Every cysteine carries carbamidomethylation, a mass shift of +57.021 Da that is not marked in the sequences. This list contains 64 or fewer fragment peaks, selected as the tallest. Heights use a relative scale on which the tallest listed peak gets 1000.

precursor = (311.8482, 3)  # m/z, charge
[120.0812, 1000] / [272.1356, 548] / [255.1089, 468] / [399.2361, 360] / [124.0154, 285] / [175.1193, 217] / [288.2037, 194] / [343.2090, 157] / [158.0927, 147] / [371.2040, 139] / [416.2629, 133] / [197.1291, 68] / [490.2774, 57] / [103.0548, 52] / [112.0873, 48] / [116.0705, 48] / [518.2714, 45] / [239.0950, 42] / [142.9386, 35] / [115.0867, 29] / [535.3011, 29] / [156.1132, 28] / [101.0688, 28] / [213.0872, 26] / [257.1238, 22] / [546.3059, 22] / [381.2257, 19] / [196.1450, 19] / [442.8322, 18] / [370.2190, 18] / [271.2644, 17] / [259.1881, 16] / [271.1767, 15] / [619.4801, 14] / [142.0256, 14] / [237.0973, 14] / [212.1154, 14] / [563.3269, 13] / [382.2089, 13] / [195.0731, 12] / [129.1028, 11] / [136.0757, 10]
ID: DRVFQIR [high]
Theoretical neutral mass: 932.5192 Da
Mass error: +3.8 ppm
Share of listed intensity explained: 80%
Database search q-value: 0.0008
Protein: Protein-export membrane protein SecF (secF, A0AA87NSH6)
Precursor neutral mass: 932.523 Da
Labelled peaks:
mz,ion
120.0812,F immonium
272.1356,b2+
255.1089,b2-NH3+
399.2361,y3-NH3+
175.1193,y1+
288.2037,y2+
343.2090,a3+
158.0927,y1-NH3+
371.2040,b3+
416.2629,y3+
490.2774,a4+
112.0873,R-NH3 immonium
518.2714,b4+
546.3059,y4-NH3+
271.1767,y2-NH3+
563.3269,y4+

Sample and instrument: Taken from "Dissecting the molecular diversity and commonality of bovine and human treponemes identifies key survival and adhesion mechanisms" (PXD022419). Conditions of this sample: material: cell pellet. Protease: trypsin. Data were collected on Q Exactive.